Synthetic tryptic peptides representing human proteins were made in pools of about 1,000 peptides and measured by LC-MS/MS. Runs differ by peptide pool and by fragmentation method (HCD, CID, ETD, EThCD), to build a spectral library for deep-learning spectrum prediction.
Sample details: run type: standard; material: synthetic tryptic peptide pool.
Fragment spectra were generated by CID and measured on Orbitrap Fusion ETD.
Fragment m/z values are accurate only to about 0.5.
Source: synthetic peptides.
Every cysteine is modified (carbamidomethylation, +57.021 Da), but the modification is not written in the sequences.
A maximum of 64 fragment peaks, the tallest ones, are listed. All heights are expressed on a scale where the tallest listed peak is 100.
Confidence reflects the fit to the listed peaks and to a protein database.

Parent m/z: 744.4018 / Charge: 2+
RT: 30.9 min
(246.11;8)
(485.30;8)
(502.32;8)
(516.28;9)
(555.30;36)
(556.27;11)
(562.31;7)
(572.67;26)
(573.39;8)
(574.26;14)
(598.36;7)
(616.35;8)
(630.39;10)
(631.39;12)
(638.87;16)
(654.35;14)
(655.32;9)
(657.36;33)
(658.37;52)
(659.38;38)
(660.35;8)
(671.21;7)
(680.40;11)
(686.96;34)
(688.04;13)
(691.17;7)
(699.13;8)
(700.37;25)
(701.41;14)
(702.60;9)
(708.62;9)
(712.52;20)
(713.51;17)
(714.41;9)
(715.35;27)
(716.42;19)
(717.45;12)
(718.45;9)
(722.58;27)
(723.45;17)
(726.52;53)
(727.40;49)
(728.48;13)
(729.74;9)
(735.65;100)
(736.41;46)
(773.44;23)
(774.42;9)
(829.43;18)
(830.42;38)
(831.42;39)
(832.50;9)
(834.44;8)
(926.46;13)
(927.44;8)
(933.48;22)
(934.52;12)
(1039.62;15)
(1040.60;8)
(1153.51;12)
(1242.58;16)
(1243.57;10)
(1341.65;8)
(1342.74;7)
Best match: [Acetyl]-RLQDVSGQLNSTK [0.35]
Peaks accounted for: y5 562.31, y8 834.44, y9 933.48, b4 555.30, b5 654.35, b8 926.46, b9 1039.62, b10 1153.51, b12 1341.65, b12++ 671.21, prec-H2O++ 735.65, b4 isotope 556.27, b8 isotope 927.44, y9 isotope 934.52, b9 isotope 1040.60, b12 isotope 1342.74